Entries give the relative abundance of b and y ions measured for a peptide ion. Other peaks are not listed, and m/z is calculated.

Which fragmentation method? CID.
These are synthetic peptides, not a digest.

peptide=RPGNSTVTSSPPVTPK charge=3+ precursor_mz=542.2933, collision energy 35
> productMz:244.166; rel_int:7; label:y2
> productMz:319.697; rel_int:18; label:y6++
> productMz:345.213; rel_int:6; label:y3
> productMz:356.690; rel_int:12; label:b7++
> productMz:363.213; rel_int:6; label:y7++
> productMz:407.214; rel_int:37; label:b8++
> productMz:450.730; rel_int:25; label:b9++
> productMz:457.253; rel_int:20; label:y9++
> productMz:494.246; rel_int:100; label:b10++
> productMz:506.787; rel_int:3; label:y10++
> productMz:613.305; rel_int:5; label:b6
> productMz:638.387; rel_int:88; label:y6
> productMz:640.833; rel_int:11; label:b13++
> productMz:691.357; rel_int:23; label:b14++
> productMz:712.374; rel_int:20; label:b7
> productMz:725.419; rel_int:22; label:y7
> productMz:812.451; rel_int:15; label:y8
> productMz:813.421; rel_int:11; label:b8
> productMz:900.453; rel_int:3; label:b9
> productMz:913.499; rel_int:11; label:y9
> productMz:987.485; rel_int:5; label:b10

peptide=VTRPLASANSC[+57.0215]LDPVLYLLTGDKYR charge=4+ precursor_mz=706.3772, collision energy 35
> productMz:319.666; rel_int:2; label:y5++
> productMz:357.224; rel_int:5; label:b3
> productMz:363.219; rel_int:3; label:b7++
> productMz:398.737; rel_int:9; label:b8++
> productMz:447.591; rel_int:2; label:y11+++
> productMz:455.759; rel_int:11; label:b9++
> productMz:466.277; rel_int:3; label:y3
> productMz:479.942; rel_int:9; label:y12+++
> productMz:499.275; rel_int:31; label:b10++
> productMz:518.284; rel_int:2; label:y13+++
> productMz:555.979; rel_int:5; label:y14+++
> productMz:567.361; rel_int:5; label:b5
> productMz:579.290; rel_int:17; label:b11++
> productMz:581.304; rel_int:5; label:y4
> productMz:609.322; rel_int:18; label:y15+++
> productMz:621.348; rel_int:4; label:y10++
> productMz:635.832; rel_int:16; label:b12++
> productMz:638.398; rel_int:39; label:b6
> productMz:670.882; rel_int:55; label:y11++
> productMz:676.347; rel_int:26; label:y17+++
> productMz:693.346; rel_int:31; label:b13++
> productMz:700.026; rel_int:2; label:y18+++
> productMz:719.409; rel_int:38; label:y12++
> productMz:725.430; rel_int:15; label:b7
> productMz:729.037; rel_int:3; label:y19+++
> productMz:739.373; rel_int:4; label:y6
> productMz:741.872; rel_int:1; label:b14++
> productMz:752.716; rel_int:2; label:y20+++
> productMz:776.922; rel_int:98; label:y13++
> productMz:796.468; rel_int:29; label:b8
> productMz:822.761; rel_int:5; label:y22+++
> productMz:829.109; rel_int:1; label:b23+++
> productMz:833.464; rel_int:100; label:y14++
> productMz:852.457; rel_int:3; label:y7
> productMz:874.795; rel_int:3; label:y23+++
> productMz:883.463; rel_int:2; label:b24+++
> productMz:908.478; rel_int:2; label:y24+++
> productMz:910.510; rel_int:17; label:b9
> productMz:913.479; rel_int:75; label:y15++
> productMz:929.480; rel_int:2; label:b17++
> productMz:956.995; rel_int:42; label:y16++
> productMz:965.541; rel_int:2; label:y8
> productMz:997.543; rel_int:5; label:b10
> productMz:1014.017; rel_int:26; label:y17++
> productMz:1042.564; rel_int:2; label:b19++
> productMz:1049.536; rel_int:1; label:y18++

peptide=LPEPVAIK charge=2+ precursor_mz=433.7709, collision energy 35
> productMz:147.113; rel_int:1; label:y1
> productMz:211.144; rel_int:5; label:b2
> productMz:260.197; rel_int:1; label:y2
> productMz:331.234; rel_int:2; label:y3
> productMz:340.187; rel_int:4; label:b3
> productMz:377.229; rel_int:100; label:y7++
> productMz:527.355; rel_int:9; label:y5
> productMz:607.345; rel_int:1; label:b6
> productMz:656.398; rel_int:13; label:y6
> productMz:720.429; rel_int:4; label:b7
> productMz:753.451; rel_int:10; label:y7

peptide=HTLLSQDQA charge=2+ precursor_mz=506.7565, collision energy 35
> productMz:218.114; rel_int:3; label:y2
> productMz:239.114; rel_int:2; label:b2
> productMz:276.661; rel_int:1; label:b5++
> productMz:333.140; rel_int:9; label:y3
> productMz:352.198; rel_int:4; label:b3
> productMz:398.203; rel_int:12; label:b7++
> productMz:461.199; rel_int:11; label:y4
> productMz:462.233; rel_int:100; label:b8++
> productMz:465.282; rel_int:48; label:b4
> productMz:548.231; rel_int:25; label:y5
> productMz:552.314; rel_int:7; label:b5
> productMz:661.315; rel_int:8; label:y6
> productMz:680.373; rel_int:25; label:b6
> productMz:795.400; rel_int:9; label:b7

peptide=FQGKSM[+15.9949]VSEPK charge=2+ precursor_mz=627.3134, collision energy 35
> productMz:244.166; rel_int:60; label:y2
> productMz:276.134; rel_int:37; label:b2
> productMz:333.156; rel_int:8; label:b3
> productMz:353.676; rel_int:4; label:y6++
> productMz:373.208; rel_int:6; label:y3
> productMz:441.213; rel_int:12; label:b8++
> productMz:460.240; rel_int:17; label:y4
> productMz:461.251; rel_int:17; label:b4
> productMz:489.750; rel_int:44; label:y9++
> productMz:505.734; rel_int:6; label:b9++
> productMz:548.283; rel_int:10; label:b5
> productMz:554.261; rel_int:23; label:b10++
> productMz:559.309; rel_int:15; label:y5
> productMz:695.318; rel_int:8; label:b6
> productMz:706.344; rel_int:10; label:y6
> productMz:793.376; rel_int:54; label:y7
> productMz:794.387; rel_int:31; label:b7
> productMz:881.419; rel_int:12; label:b8
> productMz:921.471; rel_int:10; label:y8
> productMz:978.492; rel_int:100; label:y9
> productMz:1010.461; rel_int:88; label:b9
> productMz:1106.551; rel_int:8; label:y10
> productMz:1107.514; rel_int:6; label:b10

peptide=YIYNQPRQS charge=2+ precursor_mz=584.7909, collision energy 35
> productMz:234.108; rel_int:2; label:y2
> productMz:277.155; rel_int:25; label:b2
> productMz:390.210; rel_int:4; label:y3
> productMz:440.218; rel_int:8; label:b3
> productMz:446.717; rel_int:34; label:y7++
> productMz:468.240; rel_int:2; label:b7++
> productMz:487.262; rel_int:100; label:y4
> productMz:503.259; rel_int:4; label:y8++
> productMz:532.270; rel_int:16; label:b8++
> productMz:554.261; rel_int:12; label:b4
> productMz:615.321; rel_int:17; label:y5
> productMz:682.320; rel_int:38; label:b5
> productMz:729.364; rel_int:26; label:y6
> productMz:892.427; rel_int:86; label:y7
> productMz:935.473; rel_int:6; label:b7
> productMz:1005.511; rel_int:1; label:y8

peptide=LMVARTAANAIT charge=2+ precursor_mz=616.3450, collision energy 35
> productMz:233.150; rel_int:2; label:y2
> productMz:304.187; rel_int:2; label:y3
> productMz:418.230; rel_int:1; label:y4
> productMz:464.755; rel_int:4; label:b9++
> productMz:489.267; rel_int:1; label:y5
> productMz:500.274; rel_int:61; label:b10++
> productMz:556.816; rel_int:100; label:b11++
> productMz:559.803; rel_int:6; label:y11++
> productMz:560.304; rel_int:1; label:y6
> productMz:571.338; rel_int:3; label:b5
> productMz:743.423; rel_int:3; label:b7
> productMz:814.460; rel_int:4; label:b8
> productMz:888.490; rel_int:1; label:y9
> productMz:928.503; rel_int:4; label:b9
> productMz:987.558; rel_int:2; label:y10
> productMz:999.540; rel_int:23; label:b10
> productMz:1112.625; rel_int:3; label:b11

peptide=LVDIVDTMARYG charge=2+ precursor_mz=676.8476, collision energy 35
> productMz:213.160; rel_int:5; label:b2
> productMz:239.103; rel_int:18; label:y2
> productMz:328.187; rel_int:17; label:b3
> productMz:395.204; rel_int:26; label:y3
> productMz:441.271; rel_int:19; label:b4
> productMz:456.716; rel_int:3; label:y8++
> productMz:466.241; rel_int:26; label:y4
> productMz:513.258; rel_int:5; label:y9++
> productMz:540.339; rel_int:21; label:b5
> productMz:557.800; rel_int:100; label:b10++
> productMz:570.771; rel_int:8; label:y10++
> productMz:597.281; rel_int:22; label:y5
> productMz:620.306; rel_int:6; label:y11++
> productMz:639.332; rel_int:84; label:b11++
> productMz:655.366; rel_int:54; label:b6
> productMz:698.329; rel_int:15; label:y6
> productMz:756.414; rel_int:6; label:b7
> productMz:813.356; rel_int:42; label:y7
> productMz:887.454; rel_int:19; label:b8
> productMz:912.424; rel_int:35; label:y8
> productMz:958.491; rel_int:15; label:b9
> productMz:1025.508; rel_int:7; label:y9
> productMz:1114.593; rel_int:77; label:b10
> productMz:1140.535; rel_int:20; label:y10
> productMz:1239.604; rel_int:1; label:y11

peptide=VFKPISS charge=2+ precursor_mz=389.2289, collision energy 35
> productMz:193.082; rel_int:7; label:y2
> productMz:247.144; rel_int:33; label:b2
> productMz:336.708; rel_int:6; label:b6++
> productMz:339.695; rel_int:2; label:y6++
> productMz:375.239; rel_int:3; label:b3
> productMz:403.219; rel_int:7; label:y4
> productMz:472.292; rel_int:2; label:b4
> productMz:531.314; rel_int:100; label:y5
> productMz:585.376; rel_int:12; label:b5
> productMz:672.408; rel_int:13; label:b6
> productMz:678.382; rel_int:25; label:y6